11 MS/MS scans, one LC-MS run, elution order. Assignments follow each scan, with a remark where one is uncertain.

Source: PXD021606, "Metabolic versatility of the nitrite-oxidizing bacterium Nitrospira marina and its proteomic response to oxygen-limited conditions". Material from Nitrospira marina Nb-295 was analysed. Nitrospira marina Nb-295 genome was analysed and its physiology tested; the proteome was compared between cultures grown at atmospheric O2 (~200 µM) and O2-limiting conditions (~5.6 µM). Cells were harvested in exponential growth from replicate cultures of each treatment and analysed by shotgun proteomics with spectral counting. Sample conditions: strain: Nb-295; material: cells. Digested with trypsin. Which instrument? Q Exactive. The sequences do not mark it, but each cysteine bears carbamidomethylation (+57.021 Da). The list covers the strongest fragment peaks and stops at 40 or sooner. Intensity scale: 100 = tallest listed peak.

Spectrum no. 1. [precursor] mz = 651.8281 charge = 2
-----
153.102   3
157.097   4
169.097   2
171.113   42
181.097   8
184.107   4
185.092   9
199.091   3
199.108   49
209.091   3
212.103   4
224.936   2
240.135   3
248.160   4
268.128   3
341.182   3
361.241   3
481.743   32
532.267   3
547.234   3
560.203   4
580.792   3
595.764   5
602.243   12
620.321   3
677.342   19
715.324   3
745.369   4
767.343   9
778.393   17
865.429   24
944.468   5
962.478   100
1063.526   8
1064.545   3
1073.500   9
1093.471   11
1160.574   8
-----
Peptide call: unassigned

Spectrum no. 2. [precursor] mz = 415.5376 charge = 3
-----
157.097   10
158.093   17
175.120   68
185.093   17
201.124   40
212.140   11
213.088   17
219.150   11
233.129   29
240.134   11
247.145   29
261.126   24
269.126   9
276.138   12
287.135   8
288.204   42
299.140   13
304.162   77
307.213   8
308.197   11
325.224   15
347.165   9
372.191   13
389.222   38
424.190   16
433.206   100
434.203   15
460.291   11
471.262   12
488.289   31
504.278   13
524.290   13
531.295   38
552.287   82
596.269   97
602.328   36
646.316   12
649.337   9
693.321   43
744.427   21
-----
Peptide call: KM(ox)LYPYEER
Estimated confidence: 99%
Chemical formula: C56H85N13O17S
Monoisotopic mass: 1243.5907 Da
Error: +0.2 ppm
Matched intensity: 61%
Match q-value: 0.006
Stretches of unproven order: K1-M2
Annotation: 158.09 = y1-NH3 | 175.12 = y1 | 212.14 = b2-CH4SO | 261.13 = internal M(ox)L | 276.14 = b2 | 287.14 = y2-NH3 | 304.16 = y2 | 325.22 = b3-CH4SO | 347.17 = y5++ | 389.22 = b3 | 424.19 = internal M(ox)LY | 433.21 = y3 | 488.29 = b4-CH4SO | 524.29 = a4 | 552.29 = b4 | 596.27 = y4 | 649.34 = b5 | 693.32 = y5

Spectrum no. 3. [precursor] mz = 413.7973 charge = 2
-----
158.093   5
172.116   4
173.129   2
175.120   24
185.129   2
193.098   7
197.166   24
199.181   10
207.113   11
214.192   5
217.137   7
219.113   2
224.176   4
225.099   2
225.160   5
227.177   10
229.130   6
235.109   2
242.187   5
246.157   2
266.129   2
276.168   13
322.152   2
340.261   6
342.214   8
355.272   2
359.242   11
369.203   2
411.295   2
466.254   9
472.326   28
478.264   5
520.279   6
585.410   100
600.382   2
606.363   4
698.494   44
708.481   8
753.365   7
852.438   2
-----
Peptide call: KIIILAR
Estimated confidence: 99%
Chemical formula: C39H75N11O8
Monoisotopic mass: 825.5800 Da
Error: +0.0 ppm
Matched intensity: 70%
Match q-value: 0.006
Stretches of unproven order: none
Annotation: 158.09 = y1-NH3 | 175.12 = y1 | 185.13 = internal LA | 199.18 = internal II-CO | 214.19 = a2 | 224.18 = b2-H2O | 225.16 = b2-NH3 | 227.18 = internal II | 229.13 = y2-NH3 | 242.19 = b2 | 246.16 = y2 | 340.26 = internal III | 342.21 = y3-NH3 | 355.27 = b3 | 359.24 = y3 | 411.30 = internal IILA | 472.33 = y4 | 585.41 = y5 | 698.49 = y6

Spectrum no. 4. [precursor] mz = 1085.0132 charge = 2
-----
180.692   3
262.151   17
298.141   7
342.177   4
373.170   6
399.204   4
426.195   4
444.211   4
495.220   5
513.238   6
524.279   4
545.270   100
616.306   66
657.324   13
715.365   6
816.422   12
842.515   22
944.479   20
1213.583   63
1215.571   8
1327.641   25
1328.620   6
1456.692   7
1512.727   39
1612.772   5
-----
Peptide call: DSLGANVGNNPGEQTVAPGESR
Estimated confidence: 90%
Chemical formula: C87H141N29O36
Monoisotopic mass: 2168.0094 Da
Error: +1.1 ppm
Matched intensity: 65%
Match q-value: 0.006
Stretches of unproven order: D1-G4, N6-V7, G8-E13, P18-E20, S21-R22
Annotation: 262.15 = y2 | 298.14 = b3-H2O | 342.18 = internal GANV | 373.17 = b4 | 426.20 = b5-H2O | 444.21 = b5 | 545.27 = y5 | 616.31 = y6 | 657.32 = b7 | 715.37 = y7 | 816.42 = y8 | 944.48 = y9 | 1512.73 = y15

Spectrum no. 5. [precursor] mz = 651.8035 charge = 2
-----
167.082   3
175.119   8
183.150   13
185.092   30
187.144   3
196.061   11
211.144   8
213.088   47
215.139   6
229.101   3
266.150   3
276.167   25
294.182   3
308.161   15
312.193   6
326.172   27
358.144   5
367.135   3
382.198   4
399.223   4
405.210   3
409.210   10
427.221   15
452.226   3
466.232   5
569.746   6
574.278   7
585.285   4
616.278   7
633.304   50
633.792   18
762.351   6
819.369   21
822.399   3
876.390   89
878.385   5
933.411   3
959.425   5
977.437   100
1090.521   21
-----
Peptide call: DPLTGGEPMETR
Estimated confidence: 99%
Chemical formula: C53H87N15O21S
Monoisotopic mass: 1301.5922 Da
Error: +0.2 ppm
Matched intensity: 89%
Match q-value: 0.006
Stretches of unproven order: D1-P2, P8-M9
Annotation: 175.12 = y1 | 183.15 = internal PL-CO | 185.09 = a2 | 187.14 = internal LT-CO | 211.14 = internal PL | 213.09 = b2 | 215.14 = internal LT | 229.10 = internal PM | 276.17 = y2 | 294.18 = internal PLT-H2O | 308.16 = b3-H2O | 312.19 = internal PLT | 326.17 = b3 | 358.14 = internal EPM | 399.22 = a4 | 405.21 = y3 | 409.21 = b4-H2O | 427.22 = b4 | 466.23 = b5-H2O | 585.29 = y11-H2O++ | 616.28 = y5-NH3 | 633.30 = y5 | 762.35 = y6 | 819.37 = y7 | 876.39 = y8 | 959.43 = y9-H2O | 977.44 = y9 | 1090.52 = y10

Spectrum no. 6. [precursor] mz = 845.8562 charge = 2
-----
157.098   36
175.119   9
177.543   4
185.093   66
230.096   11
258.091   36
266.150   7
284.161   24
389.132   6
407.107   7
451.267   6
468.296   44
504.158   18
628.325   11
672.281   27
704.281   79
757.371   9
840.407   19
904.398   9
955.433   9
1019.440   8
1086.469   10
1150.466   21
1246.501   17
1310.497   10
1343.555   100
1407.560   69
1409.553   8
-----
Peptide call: SPVPCMDM(ox)ECPPVR
Estimated confidence: 98%
Chemical formula: C68H111N19O23S4
Monoisotopic mass: 1689.6983 Da
Error: -0.3 ppm
Matched intensity: 98%
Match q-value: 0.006
Stretches of unproven order: S1-P2, P11-V13
Annotation: 157.10 = a2 | 175.12 = y1 | 185.09 = b2 | 230.10 = internal PC-CO | 258.09 = internal PC | 266.15 = b3-H2O | 284.16 = b3 | 389.13 = internal PCM | 407.11 = internal CMD | 451.27 = y4-NH3 | 468.30 = y4 | 504.16 = internal PCMD | 628.33 = y5 | 672.28 = b6 | 704.28 = y11++ | 757.37 = y6 | 840.41 = y7-CH4SO | 904.40 = y7 | 955.43 = y8-CH4SO | 1019.44 = y8 | 1086.47 = y9-CH4SO | 1150.47 = y9 | 1246.50 = y10-CH4SO | 1310.50 = y10 | 1343.56 = y11-CH4SO | 1407.56 = y11

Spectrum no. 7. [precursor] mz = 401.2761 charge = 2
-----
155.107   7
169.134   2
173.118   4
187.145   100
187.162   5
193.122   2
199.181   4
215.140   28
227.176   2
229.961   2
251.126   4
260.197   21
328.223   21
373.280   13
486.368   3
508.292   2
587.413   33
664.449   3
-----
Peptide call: TLTIIIK
Estimated confidence: 95%
Chemical formula: C38H72N8O10
Monoisotopic mass: 800.5371 Da
Error: +0.6 ppm
Matched intensity: 88%
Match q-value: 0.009
Stretches of unproven order: T1-L2, I6-K7
Annotation: 187.15 = a2 | 199.18 = internal II-CO | 215.14 = b2 | 227.18 = internal II | 260.20 = y2 | 328.22 = internal LTI | 373.28 = y3 | 486.37 = y4 | 587.41 = y5

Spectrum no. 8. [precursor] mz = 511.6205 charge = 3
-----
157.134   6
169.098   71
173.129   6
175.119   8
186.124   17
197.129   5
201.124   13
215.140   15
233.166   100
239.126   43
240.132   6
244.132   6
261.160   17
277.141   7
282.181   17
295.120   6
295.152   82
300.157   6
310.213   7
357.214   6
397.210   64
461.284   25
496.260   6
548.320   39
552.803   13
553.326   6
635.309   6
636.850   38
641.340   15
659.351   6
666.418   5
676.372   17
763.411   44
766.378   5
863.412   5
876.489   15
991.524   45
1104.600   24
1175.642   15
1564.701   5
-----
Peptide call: IFPAIDISQSGTRK
Estimated confidence: 50%
Lower-ranked matches: LFPAIDISQSGTRK (prob. 50%)
I/L variants: identical fragment masses.
Annotation (top candidate): 169.10 = internal PA | 173.13 = internal IS-CO | 201.12 = internal IS | 233.17 = a2 | 261.16 = b2 | 282.18 = internal PAI | 300.16 = internal AID | 397.21 = internal PAID | 461.28 = y4 | 496.26 = y9++ | 548.32 = y5 | 552.80 = y10++ | 636.85 = y12++ | 659.35 = y6-NH3 | 676.37 = y6 | 763.41 = y7 | 876.49 = y8 | 991.52 = y9 | 1104.60 = y10 | 1175.64 = y11

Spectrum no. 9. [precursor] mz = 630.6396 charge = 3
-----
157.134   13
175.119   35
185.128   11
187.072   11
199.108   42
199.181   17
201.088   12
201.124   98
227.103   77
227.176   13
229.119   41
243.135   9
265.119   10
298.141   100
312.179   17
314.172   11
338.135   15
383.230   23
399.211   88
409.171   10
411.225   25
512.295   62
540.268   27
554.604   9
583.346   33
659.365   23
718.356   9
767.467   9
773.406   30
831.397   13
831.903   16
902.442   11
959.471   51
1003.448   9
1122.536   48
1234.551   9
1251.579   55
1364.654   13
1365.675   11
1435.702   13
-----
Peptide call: VEPEAIEYGENFISHR
Estimated confidence: 99%
Chemical formula: C84H124N22O28
Monoisotopic mass: 1888.8955 Da
Error: +0.8 ppm
Matched intensity: 87%
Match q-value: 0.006
Stretches of unproven order: V1-E2, P3-E4
Annotation: 157.13 = internal AI-CO | 175.12 = y1 | 185.13 = internal AI | 187.07 = internal GE | 199.11 = internal EP-CO | 201.09 = internal EA | 201.12 = a2 | 227.10 = internal EP | 229.12 = b2 | 243.14 = internal IE | 298.14 = internal PEA | 312.18 = y2 | 314.17 = internal EAI | 399.21 = y3 | 411.23 = internal PEAI | 512.30 = y4 | 540.27 = internal PEAIE | 554.60 = y14+++ | 659.37 = y5 | 718.36 = y12++ | 773.41 = y6 | 831.40 = y14++ | 831.90 = y14++ isotope | 902.44 = y7 | 959.47 = y8 | 1122.54 = y9 | 1234.55 = y10-NH3 | 1251.58 = y10 | 1364.65 = y11 | 1435.70 = y12

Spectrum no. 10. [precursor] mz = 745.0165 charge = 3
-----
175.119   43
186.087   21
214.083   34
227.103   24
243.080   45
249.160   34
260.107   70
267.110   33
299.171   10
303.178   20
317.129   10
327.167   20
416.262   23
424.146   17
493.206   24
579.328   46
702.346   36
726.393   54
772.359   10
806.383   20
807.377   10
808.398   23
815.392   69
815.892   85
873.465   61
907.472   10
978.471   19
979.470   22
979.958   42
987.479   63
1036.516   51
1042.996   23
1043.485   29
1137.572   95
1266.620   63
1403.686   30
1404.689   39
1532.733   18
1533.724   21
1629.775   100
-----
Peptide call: MQGSSLPEHETYFFYLQR
Estimated confidence: 99%
Chemical formula: C102H145N25O30S
Monoisotopic mass: 2232.0310 Da
Error: -1.5 ppm
Matched intensity: 82%
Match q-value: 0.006
Stretches of unproven order: M1-Q2, S4-L6
Annotation: 175.12 = y1 | 186.09 = internal QG | 227.10 = internal PE | 243.08 = b2-NH3 | 260.11 = b2 | 267.11 = internal EH | 303.18 = y2 | 317.13 = b3 | 416.26 = y3 | 493.21 = internal PEHE | 579.33 = y4 | 702.35 = y10++ | 726.39 = y5 | 806.38 = y12-H2O++ | 815.39 = y12++ | 815.89 = y12++ isotope | 873.47 = y6 | 978.47 = y16-H2O++ | 987.48 = y16++ | 1036.52 = y7 | 1043.00 = y17-NH3++ | 1137.57 = y8 | 1266.62 = y9 | 1403.69 = y10 | 1404.69 = y10 isotope | 1532.73 = y11 | 1533.72 = y11 isotope | 1629.78 = y12

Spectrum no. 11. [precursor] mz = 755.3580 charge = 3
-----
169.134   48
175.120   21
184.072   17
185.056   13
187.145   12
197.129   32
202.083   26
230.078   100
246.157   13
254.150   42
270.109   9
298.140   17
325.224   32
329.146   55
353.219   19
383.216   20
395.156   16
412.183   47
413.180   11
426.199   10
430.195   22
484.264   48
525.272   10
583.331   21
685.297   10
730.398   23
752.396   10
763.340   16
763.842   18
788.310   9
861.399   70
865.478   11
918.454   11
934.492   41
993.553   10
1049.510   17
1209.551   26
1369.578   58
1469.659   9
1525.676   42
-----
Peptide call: NDVTLPVGVCCDGFFVTHAR
Estimated confidence: 99%
Chemical formula: C98H150N28O30S2
Monoisotopic mass: 2263.0514 Da
Error: +0.3 ppm
Matched intensity: 80%
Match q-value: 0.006
Stretches of unproven order: N1-D2, P6-V7, G8-V9, G13-F14
Annotation: 169.13 = internal PV-CO | 175.12 = y1 | 197.13 = internal PV | 202.08 = a2 | 230.08 = b2 | 246.16 = y2 | 254.15 = internal PVG | 329.15 = b3 | 353.22 = internal PVGV | 383.22 = y3 | 412.18 = b4-H2O | 430.20 = b4 | 484.26 = y4 | 583.33 = y5 | 685.30 = y11++ | 730.40 = y6 | 763.34 = y13++ | 763.84 = y13++ isotope | 861.40 = y15++ | 934.49 = y8 | 1049.51 = y9 | 1209.55 = y10 | 1369.58 = y11 | 1525.68 = y13